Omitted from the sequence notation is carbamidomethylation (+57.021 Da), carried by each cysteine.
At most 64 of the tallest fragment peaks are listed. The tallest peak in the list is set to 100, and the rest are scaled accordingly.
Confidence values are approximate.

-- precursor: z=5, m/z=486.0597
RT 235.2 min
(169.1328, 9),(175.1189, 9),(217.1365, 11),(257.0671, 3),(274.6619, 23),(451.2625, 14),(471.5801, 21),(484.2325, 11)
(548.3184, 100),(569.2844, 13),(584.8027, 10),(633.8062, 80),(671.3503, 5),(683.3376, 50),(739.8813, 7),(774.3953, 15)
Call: TLDRDAASHVAEVLSEALPYIR
Match probability: 90%
Molecular formula: C106H172N30O35; Monoisotopic mass: 2425.2601 Da; Precursor error: +0.8 ppm; Cleavages seen: 8 of 21; Organism: Pseudomonas putida; Neutral mass: 2425.262 Da; Order taken from the database: T1-H9, V10-A11, S15-L18, Y20-I21
Fragment ions: 175.12 -> y1 | 274.66 -> y4++ | 451.26 -> y3 | 484.23 -> b9++ | 548.32 -> y4 | 569.28 -> b11++ | 633.81 -> b12++ | 683.34 -> b13++ | 739.88 -> b14++ | 774.40 -> b15-H2O++

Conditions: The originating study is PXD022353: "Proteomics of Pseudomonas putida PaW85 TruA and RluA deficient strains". The sample derives from Pseudomonas putida KT2440. The sample: strain: PaW85 (KT2440 isogenic); material: whole cells; genotype: rluA deletion; medium: M9 glucose + casamino acids; time: mid-log phase. Proteolysis: trypsin. These spectra were measured on LTQ Orbitrap XL.